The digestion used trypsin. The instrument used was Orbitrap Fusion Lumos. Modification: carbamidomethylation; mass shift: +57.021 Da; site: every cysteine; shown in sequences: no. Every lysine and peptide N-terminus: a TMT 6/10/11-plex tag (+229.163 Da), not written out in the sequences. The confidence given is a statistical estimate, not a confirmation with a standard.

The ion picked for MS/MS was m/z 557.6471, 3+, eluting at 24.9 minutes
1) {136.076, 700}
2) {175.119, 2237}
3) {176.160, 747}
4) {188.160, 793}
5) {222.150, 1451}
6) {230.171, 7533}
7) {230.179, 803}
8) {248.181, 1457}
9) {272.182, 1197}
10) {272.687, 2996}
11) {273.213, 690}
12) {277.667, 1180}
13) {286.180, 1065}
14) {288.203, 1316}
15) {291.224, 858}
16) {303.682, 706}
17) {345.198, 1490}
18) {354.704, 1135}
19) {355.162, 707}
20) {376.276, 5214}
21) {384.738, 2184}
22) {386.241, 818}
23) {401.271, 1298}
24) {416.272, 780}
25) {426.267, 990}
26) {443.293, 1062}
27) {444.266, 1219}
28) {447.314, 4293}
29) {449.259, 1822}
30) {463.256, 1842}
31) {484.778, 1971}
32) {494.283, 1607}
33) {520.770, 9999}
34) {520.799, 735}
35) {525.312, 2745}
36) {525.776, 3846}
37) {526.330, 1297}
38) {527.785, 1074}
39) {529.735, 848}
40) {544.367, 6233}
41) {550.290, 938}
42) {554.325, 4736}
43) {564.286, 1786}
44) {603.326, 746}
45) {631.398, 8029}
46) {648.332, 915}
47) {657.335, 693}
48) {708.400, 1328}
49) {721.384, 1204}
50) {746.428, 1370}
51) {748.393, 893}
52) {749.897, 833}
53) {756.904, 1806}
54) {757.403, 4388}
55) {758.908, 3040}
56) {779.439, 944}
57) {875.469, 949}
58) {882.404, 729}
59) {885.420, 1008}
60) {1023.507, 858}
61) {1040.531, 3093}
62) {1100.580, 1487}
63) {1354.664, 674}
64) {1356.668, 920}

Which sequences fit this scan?
GRQPGAEDSPAK (near certain, 99%)

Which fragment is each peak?
mz,ion
222.150,b2++
230.171,whole tag
272.687,y3++
277.667,b3-NH3++
286.180,b3++
354.704,b5-NH3++
355.162,internal PGAE
376.276,y1
426.267,b2-NH3
443.293,b2
447.314,y2
463.256,b7++
520.770,b8++
544.367,y3
554.325,b3-NH3
564.286,b9++
631.398,y4
648.332,b11++
708.400,b5-NH3
746.428,y5
779.439,b6-NH3
875.469,y6
1023.507,b8-NH3
1040.531,b8
1100.580,y9